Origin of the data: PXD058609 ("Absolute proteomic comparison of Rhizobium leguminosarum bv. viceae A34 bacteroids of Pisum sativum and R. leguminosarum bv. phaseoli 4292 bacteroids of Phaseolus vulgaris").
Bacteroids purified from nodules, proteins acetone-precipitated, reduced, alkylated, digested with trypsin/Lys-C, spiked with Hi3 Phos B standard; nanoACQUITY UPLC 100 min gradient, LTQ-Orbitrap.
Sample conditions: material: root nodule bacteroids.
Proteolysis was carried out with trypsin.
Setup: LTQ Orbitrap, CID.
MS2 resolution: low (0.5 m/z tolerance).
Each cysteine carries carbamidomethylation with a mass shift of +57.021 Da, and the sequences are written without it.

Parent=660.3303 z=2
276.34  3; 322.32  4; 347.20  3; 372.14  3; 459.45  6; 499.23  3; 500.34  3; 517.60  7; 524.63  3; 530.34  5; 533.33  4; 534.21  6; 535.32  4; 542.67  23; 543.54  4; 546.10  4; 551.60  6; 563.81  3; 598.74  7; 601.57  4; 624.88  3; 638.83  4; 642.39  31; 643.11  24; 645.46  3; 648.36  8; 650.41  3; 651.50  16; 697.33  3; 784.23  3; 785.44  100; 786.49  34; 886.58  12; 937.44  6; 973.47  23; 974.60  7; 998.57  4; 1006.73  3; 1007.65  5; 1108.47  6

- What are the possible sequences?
  AFQSTPSAAHFR
Est. probability: 99%
Runners-up: none

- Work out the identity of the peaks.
  y2 322.32
y3 459.45
y4 530.34
y7 785.44
y8 886.58
y9 973.47
y11^2 624.88
b3 347.20
b5 535.32
b10 998.57
y10-H2O^2 542.67
prec-H2O^2 651.50
y7 isotope 786.49
y9 isotope 974.60

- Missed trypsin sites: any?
  Zero.

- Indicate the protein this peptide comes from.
  DUF1579 domain-containing protein (E0H31_10005, A0A7G6RE32, Rhizobium leguminosarum), residues 2 to 13; number of other genes with the same peptide: 1.